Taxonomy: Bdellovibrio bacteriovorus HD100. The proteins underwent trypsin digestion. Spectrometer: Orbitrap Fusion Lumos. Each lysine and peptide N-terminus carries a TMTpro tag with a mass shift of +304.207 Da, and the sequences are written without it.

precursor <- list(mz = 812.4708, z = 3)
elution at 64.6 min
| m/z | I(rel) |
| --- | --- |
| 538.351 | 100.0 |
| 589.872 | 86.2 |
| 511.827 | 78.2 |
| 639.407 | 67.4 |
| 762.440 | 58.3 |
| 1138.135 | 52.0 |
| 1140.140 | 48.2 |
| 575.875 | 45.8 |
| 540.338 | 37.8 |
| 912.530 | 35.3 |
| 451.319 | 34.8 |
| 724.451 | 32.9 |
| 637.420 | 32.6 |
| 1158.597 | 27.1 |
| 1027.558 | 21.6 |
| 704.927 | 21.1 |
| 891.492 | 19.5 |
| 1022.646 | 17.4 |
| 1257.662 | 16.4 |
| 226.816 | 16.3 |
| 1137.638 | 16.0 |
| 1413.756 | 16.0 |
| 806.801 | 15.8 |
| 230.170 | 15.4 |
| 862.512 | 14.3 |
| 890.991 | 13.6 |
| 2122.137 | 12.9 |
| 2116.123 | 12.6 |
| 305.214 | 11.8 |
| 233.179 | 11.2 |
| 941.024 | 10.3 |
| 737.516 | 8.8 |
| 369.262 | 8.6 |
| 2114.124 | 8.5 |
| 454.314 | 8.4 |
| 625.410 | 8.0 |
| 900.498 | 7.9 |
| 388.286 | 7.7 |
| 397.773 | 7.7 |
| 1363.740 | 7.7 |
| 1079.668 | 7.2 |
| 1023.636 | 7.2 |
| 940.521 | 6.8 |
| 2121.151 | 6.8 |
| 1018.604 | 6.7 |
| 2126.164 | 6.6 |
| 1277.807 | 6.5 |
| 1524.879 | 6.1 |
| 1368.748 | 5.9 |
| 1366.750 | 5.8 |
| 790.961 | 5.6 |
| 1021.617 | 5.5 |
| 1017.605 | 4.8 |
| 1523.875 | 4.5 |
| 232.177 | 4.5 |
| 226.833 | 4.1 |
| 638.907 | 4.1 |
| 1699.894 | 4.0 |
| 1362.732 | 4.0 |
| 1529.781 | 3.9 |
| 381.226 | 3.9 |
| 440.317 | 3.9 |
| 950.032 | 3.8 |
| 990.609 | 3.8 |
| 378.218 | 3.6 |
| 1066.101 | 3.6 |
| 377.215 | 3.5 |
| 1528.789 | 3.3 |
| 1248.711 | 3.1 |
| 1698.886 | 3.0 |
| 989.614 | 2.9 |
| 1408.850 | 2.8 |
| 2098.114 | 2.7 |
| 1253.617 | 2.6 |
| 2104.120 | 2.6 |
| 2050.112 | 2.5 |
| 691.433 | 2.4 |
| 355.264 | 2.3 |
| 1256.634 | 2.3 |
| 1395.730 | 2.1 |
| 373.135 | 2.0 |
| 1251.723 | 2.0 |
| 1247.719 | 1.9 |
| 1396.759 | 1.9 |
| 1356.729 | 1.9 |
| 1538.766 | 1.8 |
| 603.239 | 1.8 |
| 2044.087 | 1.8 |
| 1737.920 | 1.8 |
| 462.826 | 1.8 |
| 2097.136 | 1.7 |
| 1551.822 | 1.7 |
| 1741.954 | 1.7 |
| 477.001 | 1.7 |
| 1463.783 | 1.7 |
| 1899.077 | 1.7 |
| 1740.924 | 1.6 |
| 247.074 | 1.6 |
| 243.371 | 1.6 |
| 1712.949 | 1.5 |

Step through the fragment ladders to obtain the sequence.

The precursor appears at m/z 812.4708 with charge 3+; its neutral mass is 2434.391 Da.

Start at 19.018 (water plus a proton) and follow the y series from the C-terminus:
y1 451.319: +432.301 = K(+304.21)
y2 538.351: +87.032 = S
y3 637.420: +99.069 = V
y4 724.451: +87.031 = S
y6 912.530: +188.079 = a gap that fits G + M, or S + T (order open)
y7 1027.558: +115.028 = D
y8 1158.597: +131.039 = M
y9 1257.662: +99.065 = V
y10 1356.729: +99.067 = V
y11 1413.756: +57.027 = G
y12 1528.789: +115.033 = D
y14 1698.886: +170.097 = a gap that fits A + V, or G + L/I (order open)
Going from the last y ion to the whole peptide (MH+): 736.51 = K(+304.21) with the terminal +304.21

Reading the b ions from the N-terminus, with a proton (1.007) as the start:
b1 737.516: +736.509 = K(+304.21) with the terminal +304.21
b? 1022.646: +285.130 = a gap that fits E + R, or V + W (order open)
b? 1079.668: +57.022 = G
b? 1277.807: +198.139 = maybe V + V
b? 1408.850: +131.043 = M
b? 1523.875: +115.025 = D

So far the sequence reads K<gap 170.097>DGVVMD<gap 188.079>SVSK, with masses in place of the unread parts.

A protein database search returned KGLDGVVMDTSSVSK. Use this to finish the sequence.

GL accounts for the 170.097 gap (calc. 170.106).
TS accounts for the 188.079 gap (calc. 188.080).
The whole peptide comes to 2434.392 Da, against 2434.391 measured.

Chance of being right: 99%
Labelled peaks: 247.07: internal MD; 305.21: tag ion; 369.26: b1++; 397.77: b2++; 451.32: y1+; 454.31: b3++; 511.83: b4++; 538.35: y2+; 540.34: b5++; 589.87: b6++; 637.42: y3+; 639.41: b7++; 704.93: b8++; 724.45: y4+; 737.52: b1+; 762.44: b9++; 806.80: parent-NH3+++; 890.99: b12-H2O++; 891.49: b12-H2O++ isotope; 912.53: y6+; 940.52: b13-H2O++; 941.02: b13-NH3++; 1022.65: b4+; 1027.56: y7+; 1079.67: b5+; 1158.60: y8+; 1257.66: y9+; 1277.81: b7+; 1356.73: y10+; 1408.85: b8+; 1413.76: y11+; 1523.88: b9+; 1524.88: b9+ isotope; 1528.79: y12+; 1529.78: y12+ isotope; 1698.89: y14+; 1699.89: y14+ isotope